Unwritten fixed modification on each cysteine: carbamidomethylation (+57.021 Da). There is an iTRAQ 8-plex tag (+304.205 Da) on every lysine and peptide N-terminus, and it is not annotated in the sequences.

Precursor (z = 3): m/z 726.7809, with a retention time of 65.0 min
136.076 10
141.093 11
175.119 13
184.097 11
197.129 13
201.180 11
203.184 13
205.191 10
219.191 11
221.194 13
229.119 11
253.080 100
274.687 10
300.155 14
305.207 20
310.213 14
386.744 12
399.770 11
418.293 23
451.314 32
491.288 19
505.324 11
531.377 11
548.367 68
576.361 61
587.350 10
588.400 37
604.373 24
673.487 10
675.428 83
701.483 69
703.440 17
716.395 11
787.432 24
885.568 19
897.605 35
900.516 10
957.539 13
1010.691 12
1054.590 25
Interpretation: ILGIPVIVTEQYPK - 0.99
Modifications: only the fixed ones
Calculated monoisotopic mass: 2177.3285 Da
Precursor mass error: -3.5 ppm
Share of listed intensity explained: 36%
Bonds covered: 8 of 13
Species: Sus scrofa
Residues the ladder does not order: P5-V6, V8-Y12
Fragment assignments: imm(Y) = 136.076, y(2)^2 = 274.687, internal IPV = 310.213, b(1) = 418.293, y(1) = 451.314, b(2) = 531.377, y(2) = 548.367, b(3) = 588.400, a(4) = 673.487, b(4) = 701.483, b(6) = 897.605, b(7) = 1010.691

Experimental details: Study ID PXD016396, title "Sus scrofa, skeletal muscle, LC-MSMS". This sample is of Sus scrofa domesticus origin. Recorded for this sample: run type: fraction series; strain: Duroc x Landrace x Large White crossbred; material: longissimus dorsi skeletal muscle; multiplexed diets: control (1.31% lysine), lysine deficiency (0.83% lysine), lysine rescue, pooled reference; fraction: 10. Protease: trypsin. Recorded with HCD fragmentation (instrument: Orbitrap Fusion).